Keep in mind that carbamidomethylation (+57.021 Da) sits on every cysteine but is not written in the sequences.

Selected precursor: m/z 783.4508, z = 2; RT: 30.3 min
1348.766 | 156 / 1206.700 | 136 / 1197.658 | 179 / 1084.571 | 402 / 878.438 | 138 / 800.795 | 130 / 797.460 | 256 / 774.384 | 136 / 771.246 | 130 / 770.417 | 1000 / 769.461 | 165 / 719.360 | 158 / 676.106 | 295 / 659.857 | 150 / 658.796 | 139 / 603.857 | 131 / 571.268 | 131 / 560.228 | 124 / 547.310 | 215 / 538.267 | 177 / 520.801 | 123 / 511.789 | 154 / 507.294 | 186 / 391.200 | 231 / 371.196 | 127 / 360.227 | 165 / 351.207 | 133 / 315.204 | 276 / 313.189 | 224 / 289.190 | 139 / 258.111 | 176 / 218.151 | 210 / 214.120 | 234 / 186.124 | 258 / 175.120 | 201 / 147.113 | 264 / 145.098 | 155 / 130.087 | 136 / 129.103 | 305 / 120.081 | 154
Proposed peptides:
- LLAIDRDPQAIAAAK [0.99]
Modifications: none; Theoretical neutral mass: 1564.8937 Da; Intensity explained: 37%; Backbone bonds with an ion: 8 of 14; Neutral mass: 1564.887 Da; Order taken from the database: L1-D5, R6-D7, P8-Q9
Labelled peaks:
ion	m/z
y1-H2O	129.103
y1	147.113
b7	797.460
int. AAA	214.120
int. QAI	313.189
b10++	547.310
y2	218.151
y8	769.461
y4	360.227
b13	1348.766
b9++	511.789
y3	289.190
b11	1206.700
y1-NH3	130.087
b11++	603.857
y10++	520.801

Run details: Proteins were digested with trypsin. Acquisition: HCD on LTQ Orbitrap Elite.